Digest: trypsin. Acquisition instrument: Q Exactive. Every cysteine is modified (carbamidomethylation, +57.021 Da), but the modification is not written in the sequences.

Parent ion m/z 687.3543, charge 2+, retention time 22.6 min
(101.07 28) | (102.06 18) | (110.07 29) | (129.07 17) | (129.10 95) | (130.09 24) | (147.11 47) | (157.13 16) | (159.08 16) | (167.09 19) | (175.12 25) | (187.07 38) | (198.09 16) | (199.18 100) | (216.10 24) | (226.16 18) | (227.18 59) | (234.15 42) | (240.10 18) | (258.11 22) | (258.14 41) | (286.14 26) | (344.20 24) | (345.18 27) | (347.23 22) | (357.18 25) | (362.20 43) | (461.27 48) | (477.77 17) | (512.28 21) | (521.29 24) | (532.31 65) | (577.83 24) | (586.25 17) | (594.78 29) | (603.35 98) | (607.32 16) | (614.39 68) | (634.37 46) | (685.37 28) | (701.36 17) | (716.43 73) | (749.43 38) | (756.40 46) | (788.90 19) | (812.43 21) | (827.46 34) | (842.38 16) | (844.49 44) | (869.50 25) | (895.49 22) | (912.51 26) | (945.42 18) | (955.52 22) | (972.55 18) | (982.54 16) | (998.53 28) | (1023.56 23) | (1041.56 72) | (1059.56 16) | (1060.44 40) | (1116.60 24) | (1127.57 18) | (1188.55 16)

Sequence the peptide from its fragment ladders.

With m/z 687.3543 and charge 2+, the precursor has a neutral mass of 1372.694 Da.

y ladder, starting at 19.018 for water plus a proton, read from the C-terminus:
y1 147.11: +128.09 = K
y2 234.15: +87.04 = S
y3 362.20: +128.05 = Q
y4 461.27: +99.07 = V
y5 532.31: +71.04 = A
y6 603.35: +71.04 = A
y7 716.43: +113.08 = L/I
y8 844.49: +128.06 = Q
y9 972.55: +128.06 = Q
y11 1116.60: +144.05 = tentatively G + S, order unknown
The last y ion falls 257.10 short of MH+, which corresponds to tentatively A + W, or C(+57.02) + P, or E + Q, order unknown

The b series goes from the N-terminus, and its starting value is a proton (1.007):
b(n) 187.07: +186.06 = tentatively W, or A + D, or E + G, order unknown
b(n) 258.11: +71.04 = A

What the steps support is (186.06 Da)A(144.05 Da)QQLAAVQSK; they leave the rest open. L is written for L/I.

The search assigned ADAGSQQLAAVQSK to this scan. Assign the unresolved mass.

186.06 Da is AD, whose residues add up to 186.064.
144.05 Da is GS, whose residues add up to 144.053.
Peptide mass: 1372.695 Da (calculated).

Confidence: 0.99
Annotated peaks:
* 603.35 = y_6+
* 129.10 = y_1-H2O+
* 716.43 = y_7+
* 532.31 = y_5+
* 461.27 = y_4+
* 147.11 = y_1+
* 844.49 = y_8+
* 362.20 = y_3+
* 234.15 = y_2+
* 187.07 = b_2+
* 827.46 = y_8-NH3+
* 101.07 = immonium Q
* 345.18 = y_3-NH3+
* 344.20 = y_3-H2O+
* 216.10 = int. SQ
* 521.29 = y_10-H2O++
* 130.09 = y_1-NH3+
* 1116.60 = y_11+
* 955.52 = y_9-NH3+
* 258.11 = b_3+
* 972.55 = y_9+
* 240.10 = b_3-H2O+
* 477.77 = y_9-H2O++
* 129.07 = int. AG
* 159.08 = a_2+
* 198.09 = int. SQ-H2O